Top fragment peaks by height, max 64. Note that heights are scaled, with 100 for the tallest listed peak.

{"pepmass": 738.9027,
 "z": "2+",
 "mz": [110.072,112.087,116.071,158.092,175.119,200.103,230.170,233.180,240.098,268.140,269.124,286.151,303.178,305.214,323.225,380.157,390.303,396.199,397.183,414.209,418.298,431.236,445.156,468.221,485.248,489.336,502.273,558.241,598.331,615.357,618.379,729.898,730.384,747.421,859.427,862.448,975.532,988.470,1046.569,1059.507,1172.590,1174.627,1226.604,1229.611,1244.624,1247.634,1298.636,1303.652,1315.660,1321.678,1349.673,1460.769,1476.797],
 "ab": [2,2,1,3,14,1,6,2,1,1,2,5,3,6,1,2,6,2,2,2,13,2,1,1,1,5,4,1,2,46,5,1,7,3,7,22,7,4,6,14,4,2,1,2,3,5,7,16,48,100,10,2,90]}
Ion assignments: 112.087 Imm-R-NH3, 158.092 y1-NH3, 175.119 y1, 286.151 y2-NH3, 303.178 y2, 305.214 intact tag, 390.303 a1, 414.209 y3-NH3, 418.298 b1, 431.236 y3, 445.156 int(AEED), 485.248 y4-NH3, 489.336 b2, 502.273 y4, 598.331 y5-NH3, 615.357 y5, 618.379 b3, 729.898 prec-H2O²⁺, 730.384 y6, 747.421 b4, 859.427 y7, 862.448 b5, 975.532 b6, 988.470 y8, 1046.569 b7, 1059.507 y9, 1174.627 b8, 1476.797 prec
Best match: (tmtpro)-LAEEDLAQQR (confidence 99%)
Calculated mass: 1475.7905 Da | Mass error: +0.3 ppm | Explained intensity: 56% | Cleavages seen: 9 of 9 | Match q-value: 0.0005 | Protein match: Plectin isoform X1 (LOC103048428, A0A9F3QTW4) | Position in protein: 2296-2305 | Taxon: Python bivittatus | Precursor neutral mass: 1475.791 Da

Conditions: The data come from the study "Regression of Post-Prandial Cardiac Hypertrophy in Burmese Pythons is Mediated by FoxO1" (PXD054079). This one is from Python bivittatus. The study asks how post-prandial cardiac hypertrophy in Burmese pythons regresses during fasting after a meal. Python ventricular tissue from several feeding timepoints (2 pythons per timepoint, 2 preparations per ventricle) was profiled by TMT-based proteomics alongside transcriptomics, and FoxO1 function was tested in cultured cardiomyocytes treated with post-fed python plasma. The protease here was trypsin. The data come from Q Exactive HF-X. The software merged each recognised isotope cluster into one peak at charge 1.